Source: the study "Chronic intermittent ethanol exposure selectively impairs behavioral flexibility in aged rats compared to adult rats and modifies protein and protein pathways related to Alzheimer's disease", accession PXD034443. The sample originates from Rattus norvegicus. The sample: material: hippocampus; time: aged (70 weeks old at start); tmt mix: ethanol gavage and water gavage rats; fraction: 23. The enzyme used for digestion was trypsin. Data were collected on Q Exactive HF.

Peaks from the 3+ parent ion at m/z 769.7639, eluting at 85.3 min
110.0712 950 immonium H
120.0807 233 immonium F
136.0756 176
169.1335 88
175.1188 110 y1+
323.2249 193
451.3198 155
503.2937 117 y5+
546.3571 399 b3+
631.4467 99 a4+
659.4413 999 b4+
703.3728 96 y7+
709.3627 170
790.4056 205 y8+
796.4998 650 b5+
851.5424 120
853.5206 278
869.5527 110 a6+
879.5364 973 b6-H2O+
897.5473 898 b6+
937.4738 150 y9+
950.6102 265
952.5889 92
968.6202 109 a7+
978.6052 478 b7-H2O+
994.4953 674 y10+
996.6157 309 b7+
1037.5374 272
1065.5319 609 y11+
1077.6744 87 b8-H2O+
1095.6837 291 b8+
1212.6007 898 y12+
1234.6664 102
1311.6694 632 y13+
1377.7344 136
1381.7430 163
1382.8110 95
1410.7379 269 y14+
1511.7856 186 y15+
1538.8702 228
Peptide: (+304.21)-IGAIHTVVFAGFSAESLAGR (confidence 0.99)
Modifications: a TMTpro tag on the N-terminus
Molecular formula: C99[13C]7H168N26[15N]2O29
Monoisotopic mass: 2306.2708 Da
Mass error: -0.4 ppm
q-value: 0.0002
Protein's organism: Rattus norvegicus
Neutral mass: 2306.270 Da